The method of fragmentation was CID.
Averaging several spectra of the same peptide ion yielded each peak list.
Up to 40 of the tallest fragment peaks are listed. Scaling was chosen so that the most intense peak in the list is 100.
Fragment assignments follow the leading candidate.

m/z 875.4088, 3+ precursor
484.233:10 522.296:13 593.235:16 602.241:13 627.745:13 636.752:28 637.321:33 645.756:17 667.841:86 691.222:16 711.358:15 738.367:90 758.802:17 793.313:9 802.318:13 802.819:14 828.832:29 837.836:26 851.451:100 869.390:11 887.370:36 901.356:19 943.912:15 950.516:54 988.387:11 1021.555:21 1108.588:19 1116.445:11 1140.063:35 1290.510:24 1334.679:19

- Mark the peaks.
  y4+ 522.30
y5+ 637.32
y6+ 738.37
y7+ 851.45
y8+ 950.52
y9+ 1021.56
y10+ 1108.59
y12+ 1334.68
y12++ 667.84
y13++ 711.36
b5+ 691.22
b7+ 901.36
b8+ 988.39
b9+ 1116.45
b10++ 602.24
b11+ 1290.51
b11++ 645.76
b13++ 758.80
b14++ 802.32
b15++ 837.84
b16++ 887.37
b17++ 943.91
b10-H2O++ 593.24
b11-H2O++ 636.75
b14-H2O++ 793.31
b15-H2O++ 828.83
precursor-H2O+++ 869.39
int(PESAV) 484.23
b14++ isotope 802.82

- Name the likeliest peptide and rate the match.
  MDFHC(+57.02)PLSQSSPESAVLTDVFTR
P(correct): 99%

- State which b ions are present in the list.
  b5, b7, b8, b9, b10, b11, b13, b14, b15, b16 and b17.